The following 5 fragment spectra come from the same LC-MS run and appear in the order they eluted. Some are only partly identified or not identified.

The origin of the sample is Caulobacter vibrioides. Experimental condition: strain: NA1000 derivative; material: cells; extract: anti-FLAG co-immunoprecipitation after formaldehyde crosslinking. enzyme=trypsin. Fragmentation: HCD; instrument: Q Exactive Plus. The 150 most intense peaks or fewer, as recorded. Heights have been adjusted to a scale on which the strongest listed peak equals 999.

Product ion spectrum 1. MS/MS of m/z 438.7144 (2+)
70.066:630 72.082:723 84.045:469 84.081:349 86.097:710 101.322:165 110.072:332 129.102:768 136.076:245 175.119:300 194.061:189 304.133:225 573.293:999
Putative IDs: no confident match

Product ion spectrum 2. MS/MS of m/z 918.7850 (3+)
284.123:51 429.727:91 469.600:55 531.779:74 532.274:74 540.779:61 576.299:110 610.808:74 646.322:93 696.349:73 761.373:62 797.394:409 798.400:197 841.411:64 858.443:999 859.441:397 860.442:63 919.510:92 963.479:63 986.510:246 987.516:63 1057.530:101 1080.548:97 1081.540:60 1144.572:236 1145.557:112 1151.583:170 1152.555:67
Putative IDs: no confident match

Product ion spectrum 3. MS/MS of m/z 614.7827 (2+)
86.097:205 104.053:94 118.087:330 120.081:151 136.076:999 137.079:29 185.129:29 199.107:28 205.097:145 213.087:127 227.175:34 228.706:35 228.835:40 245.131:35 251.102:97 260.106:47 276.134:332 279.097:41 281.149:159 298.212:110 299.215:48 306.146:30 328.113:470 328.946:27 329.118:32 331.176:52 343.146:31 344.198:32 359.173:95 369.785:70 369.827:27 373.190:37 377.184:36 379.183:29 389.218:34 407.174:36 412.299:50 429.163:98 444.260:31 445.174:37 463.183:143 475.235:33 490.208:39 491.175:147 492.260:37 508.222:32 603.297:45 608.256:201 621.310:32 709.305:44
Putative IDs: no confident match

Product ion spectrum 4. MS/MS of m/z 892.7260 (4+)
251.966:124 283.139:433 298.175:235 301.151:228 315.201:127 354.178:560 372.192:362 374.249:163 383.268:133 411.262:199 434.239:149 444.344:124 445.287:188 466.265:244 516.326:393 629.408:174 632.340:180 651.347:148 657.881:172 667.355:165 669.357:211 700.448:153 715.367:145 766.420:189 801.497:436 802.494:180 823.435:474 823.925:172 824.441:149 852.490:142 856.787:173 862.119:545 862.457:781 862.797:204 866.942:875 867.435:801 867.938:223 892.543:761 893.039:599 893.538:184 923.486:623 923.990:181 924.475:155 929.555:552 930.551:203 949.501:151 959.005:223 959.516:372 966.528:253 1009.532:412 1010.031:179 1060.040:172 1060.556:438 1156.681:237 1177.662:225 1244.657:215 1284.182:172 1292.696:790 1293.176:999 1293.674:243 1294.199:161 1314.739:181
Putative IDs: none found

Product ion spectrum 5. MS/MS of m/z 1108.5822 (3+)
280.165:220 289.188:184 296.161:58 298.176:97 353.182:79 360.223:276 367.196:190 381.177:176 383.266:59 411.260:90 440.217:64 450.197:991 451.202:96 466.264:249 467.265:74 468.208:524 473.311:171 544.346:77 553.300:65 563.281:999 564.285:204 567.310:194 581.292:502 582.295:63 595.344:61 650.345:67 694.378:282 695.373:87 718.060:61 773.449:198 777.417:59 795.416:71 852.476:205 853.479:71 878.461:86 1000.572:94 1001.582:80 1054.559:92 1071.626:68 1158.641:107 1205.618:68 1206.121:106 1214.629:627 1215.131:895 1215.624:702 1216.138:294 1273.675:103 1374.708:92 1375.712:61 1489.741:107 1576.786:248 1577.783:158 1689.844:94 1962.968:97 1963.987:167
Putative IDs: not identified